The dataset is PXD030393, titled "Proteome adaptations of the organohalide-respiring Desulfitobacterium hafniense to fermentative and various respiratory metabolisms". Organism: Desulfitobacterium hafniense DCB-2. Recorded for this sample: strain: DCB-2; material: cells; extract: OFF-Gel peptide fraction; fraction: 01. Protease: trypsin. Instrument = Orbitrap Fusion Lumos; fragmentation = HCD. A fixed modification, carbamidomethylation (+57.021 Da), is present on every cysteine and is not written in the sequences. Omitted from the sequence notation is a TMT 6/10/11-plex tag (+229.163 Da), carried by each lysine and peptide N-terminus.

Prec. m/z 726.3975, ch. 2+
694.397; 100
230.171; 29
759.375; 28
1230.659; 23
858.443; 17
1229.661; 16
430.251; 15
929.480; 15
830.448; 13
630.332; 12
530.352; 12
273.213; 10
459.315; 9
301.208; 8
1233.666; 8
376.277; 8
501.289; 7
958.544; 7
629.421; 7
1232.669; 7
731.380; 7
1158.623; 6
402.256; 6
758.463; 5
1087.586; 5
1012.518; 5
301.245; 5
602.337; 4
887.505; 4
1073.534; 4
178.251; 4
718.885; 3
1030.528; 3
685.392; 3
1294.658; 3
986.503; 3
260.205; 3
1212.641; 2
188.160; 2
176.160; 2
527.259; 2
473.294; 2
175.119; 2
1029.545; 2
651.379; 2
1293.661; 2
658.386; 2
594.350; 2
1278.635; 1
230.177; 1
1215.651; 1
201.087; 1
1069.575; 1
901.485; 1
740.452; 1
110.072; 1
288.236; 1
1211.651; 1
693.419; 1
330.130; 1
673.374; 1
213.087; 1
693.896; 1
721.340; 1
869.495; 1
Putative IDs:
#1 AEAEEVAM(ox)K	99%
Modifications: oxidation on M8
Elemental formula: C56[13C]8H108N12[15N]2O21S
Calculated mass: 1450.7743 Da
Mass error: +4.2 ppm
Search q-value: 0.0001
Protein match: ABC transporter related (Dhaf_2298, B8FT95)
Location: 114-122
Protein's organism: Desulfitobacterium hafniense
Observed mass: 1450.780 Da
Order not shown by the fragments: none
Labelled peaks: prec-CH4SO++ = 694.397; tag ion = 230.171; b5 = 759.375; b6 = 858.443; b2 = 430.251; b7 = 929.480; a6 = 830.448; b4 = 630.332; y3-CH4SO = 530.352; a1 = 273.213; y2-CH4SO = 459.315; b1 = 301.208; y1 = 376.277; b3 = 501.289; y7-CH4SO = 958.544; y4-CH4SO = 629.421; a5 = 731.380; a2 = 402.256; y5-CH4SO = 758.463; y8-CH4SO = 1087.586; b8-CH4SO = 1012.518; a4 = 602.337; y6-CH4SO = 887.505; a3 = 473.294; y3 = 594.350; a7 = 901.485; y4 = 693.419; int EAE = 330.130